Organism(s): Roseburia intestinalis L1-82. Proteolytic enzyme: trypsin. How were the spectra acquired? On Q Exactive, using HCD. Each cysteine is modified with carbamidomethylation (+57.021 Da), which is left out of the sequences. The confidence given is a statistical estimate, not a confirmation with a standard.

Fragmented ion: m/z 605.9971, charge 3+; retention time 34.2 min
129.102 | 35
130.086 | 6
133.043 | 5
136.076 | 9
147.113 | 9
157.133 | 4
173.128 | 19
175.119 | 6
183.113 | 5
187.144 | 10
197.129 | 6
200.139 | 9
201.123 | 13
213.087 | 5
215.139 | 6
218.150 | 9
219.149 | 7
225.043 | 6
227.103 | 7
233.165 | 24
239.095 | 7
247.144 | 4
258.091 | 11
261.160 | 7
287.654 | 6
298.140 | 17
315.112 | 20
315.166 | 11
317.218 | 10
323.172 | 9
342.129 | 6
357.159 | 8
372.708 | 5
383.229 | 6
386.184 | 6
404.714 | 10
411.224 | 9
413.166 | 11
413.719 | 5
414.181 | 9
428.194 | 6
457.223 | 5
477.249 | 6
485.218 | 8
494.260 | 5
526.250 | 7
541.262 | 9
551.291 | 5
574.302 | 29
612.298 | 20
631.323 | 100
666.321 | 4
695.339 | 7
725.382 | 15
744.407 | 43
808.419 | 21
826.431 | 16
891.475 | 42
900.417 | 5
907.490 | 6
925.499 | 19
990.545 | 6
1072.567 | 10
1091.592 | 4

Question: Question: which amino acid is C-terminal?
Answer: It is lysine (K).

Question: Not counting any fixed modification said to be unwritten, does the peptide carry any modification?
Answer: The answer is no.

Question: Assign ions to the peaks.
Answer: 147.11 [y1], 218.15 [y2], 317.22 [y3], 477.25 [y4], 574.30 [y5], 287.65 [y5++], 631.32 [y6], 744.41 [y7], 372.71 [y7++], 891.48 [y8], 990.55 [y9], 1091.59 [y10], 200.14 [b2], 315.17 [b3], 541.26 [b5], 612.30 [b6], 725.38 [b7], 826.43 [b8], 413.72 [b8++], 925.50 [b9], 1072.57 [b10], 129.10 [y1-H2O], 130.09 [y1-NH3], 201.12 [y2-NH3], 183.11 [b2-NH3], 298.14 [b3-NH3], 808.42 [b8-H2O], 404.71 [b8-H2O++], 907.49 [b9-H2O], 187.14 [internal IT-CO], 197.13 [internal IT-H2O], 213.09 [internal DP], 215.14 [internal IT], 219.15 [internal VF-CO], 227.10 [internal PE], 233.17 [internal FI-CO], 247.14 [internal VF], 258.09 [internal PC], 261.16 [internal FI], 315.11 [internal GPC], 342.13 [internal DPE], 357.16 [internal PCV], 411.22 [internal PEAI], 413.17 [internal DPEA], 414.18 [internal GPCV], 428.19 [internal IGPC], 133.04 [C(cam) immonium]

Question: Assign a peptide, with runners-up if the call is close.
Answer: AKDPEAITVFIGPCVAK
Est. probability: 99%
Could also be: -

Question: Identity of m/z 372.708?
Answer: mz=372.708; ion=y7++; description=the last 7 residues (IGPCVAK), charge 2+

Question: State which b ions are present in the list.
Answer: b2, b3, b5, b6, b7, b8, b9 and b10.

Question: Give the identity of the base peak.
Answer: The m/z 631.323 peak is y6, meaning the last 6 residues (GPCVAK), charge 1+.